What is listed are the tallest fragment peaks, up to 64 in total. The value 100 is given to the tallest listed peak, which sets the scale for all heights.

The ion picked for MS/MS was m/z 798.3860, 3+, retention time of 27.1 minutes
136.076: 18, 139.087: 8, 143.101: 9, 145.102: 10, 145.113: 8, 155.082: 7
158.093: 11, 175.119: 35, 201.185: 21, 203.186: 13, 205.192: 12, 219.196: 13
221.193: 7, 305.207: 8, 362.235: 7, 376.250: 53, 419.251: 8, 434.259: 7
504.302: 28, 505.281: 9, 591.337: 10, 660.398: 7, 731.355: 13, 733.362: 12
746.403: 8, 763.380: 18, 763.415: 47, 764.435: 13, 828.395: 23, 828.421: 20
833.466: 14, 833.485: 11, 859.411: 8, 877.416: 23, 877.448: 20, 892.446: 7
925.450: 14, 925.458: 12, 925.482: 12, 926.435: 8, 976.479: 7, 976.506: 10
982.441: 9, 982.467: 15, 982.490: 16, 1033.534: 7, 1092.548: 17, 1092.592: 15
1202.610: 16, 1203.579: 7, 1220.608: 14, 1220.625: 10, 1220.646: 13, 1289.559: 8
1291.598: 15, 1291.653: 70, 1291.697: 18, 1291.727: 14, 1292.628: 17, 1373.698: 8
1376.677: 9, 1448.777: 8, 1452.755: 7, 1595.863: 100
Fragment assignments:
- 175.119: y(1)+
- 731.355: y(6)+
- 828.395: y(7)+
- 925.450: y(8)+
- 982.467: y(9)+
- 376.250: b(1)+
- 877.416: b(6)+
- 976.506: b(7)+
- 1033.534: b(8)+
- 158.093: y(1)-NH3+
- 859.411: b(6)-H2O+
- 591.337: a(3)+
- 136.076: imm Y
Plausible peptides:
1) [+304.2054]-AENNSGVGASGYGPPGPTWDR, 90%
Modifications: an iTRAQ 8-plex tag on the N-terminus; Mass error: +0.5 ppm; Matched intensity: 24%; From protein: RNA helicase (DHX9, A0ABI7WE28); Position in protein: 122-142; Precursor neutral mass: 2392.136 Da; Stretches of unproven order: E2-G6, A9-Y12, G16-D20

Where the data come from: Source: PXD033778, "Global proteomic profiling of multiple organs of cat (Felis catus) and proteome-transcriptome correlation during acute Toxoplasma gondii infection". Sample origin: Felis catus. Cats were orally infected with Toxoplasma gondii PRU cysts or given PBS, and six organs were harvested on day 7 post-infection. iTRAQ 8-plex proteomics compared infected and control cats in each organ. The sample: time: 7 days post-infection. For digestion, trypsin was used. The data come from TripleTOF 5600.